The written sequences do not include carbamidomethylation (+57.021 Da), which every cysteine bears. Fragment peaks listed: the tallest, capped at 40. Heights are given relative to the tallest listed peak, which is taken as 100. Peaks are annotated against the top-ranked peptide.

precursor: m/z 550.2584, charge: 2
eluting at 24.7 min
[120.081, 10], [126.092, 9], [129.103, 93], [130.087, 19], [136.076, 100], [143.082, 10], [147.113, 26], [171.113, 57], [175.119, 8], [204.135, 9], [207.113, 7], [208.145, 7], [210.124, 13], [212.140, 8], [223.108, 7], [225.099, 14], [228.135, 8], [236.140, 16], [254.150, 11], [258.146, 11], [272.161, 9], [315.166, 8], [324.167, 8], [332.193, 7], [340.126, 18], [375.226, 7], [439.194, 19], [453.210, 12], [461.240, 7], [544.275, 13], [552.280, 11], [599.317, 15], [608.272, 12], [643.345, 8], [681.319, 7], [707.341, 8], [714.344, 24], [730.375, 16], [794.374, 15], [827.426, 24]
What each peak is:
  147.11 y(1)
  204.14 y(2)
  332.19 y(3)
  461.24 y(4)
  608.27 y(5)
  707.34 y(6)
  794.37 y(7)
  143.08 b(2)
  129.10 y(1)-H2O
  130.09 y(1)-NH3
  315.17 y(3)-NH3
  544.28 y(5)-CH4SO
  643.35 y(6)-CH4SO
  730.38 y(7)-CH4SO
  136.08 imm. Y
Likeliest peptide: AAYSVM[+15.9949]EQGK
Assignment confidence: firm
Mods: oxidation on M6
Molecular formula: C46H74N12O17S
Calculated monoisotopic mass: 1098.5016 Da
Protein match: Chromosome partition protein Smc (smc, Q73ML2)
Location: 136-145
Measured neutral mass: 1098.502 Da
Stretches of unproven order: none

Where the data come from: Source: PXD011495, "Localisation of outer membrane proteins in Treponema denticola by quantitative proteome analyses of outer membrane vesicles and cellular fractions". Sampled organism(s): Treponema denticola ATCC 35405. Label-free proteomics of Treponema denticola outer membrane vesicles and cellular fractions to localise outer membrane proteins and lipoproteins. Whole cell samples are compared with other fractions across replicates. Sample details: strain: ATCC 35405. The enzyme used for digestion was trypsin. Instrument: Q Exactive (fragmentation by HCD).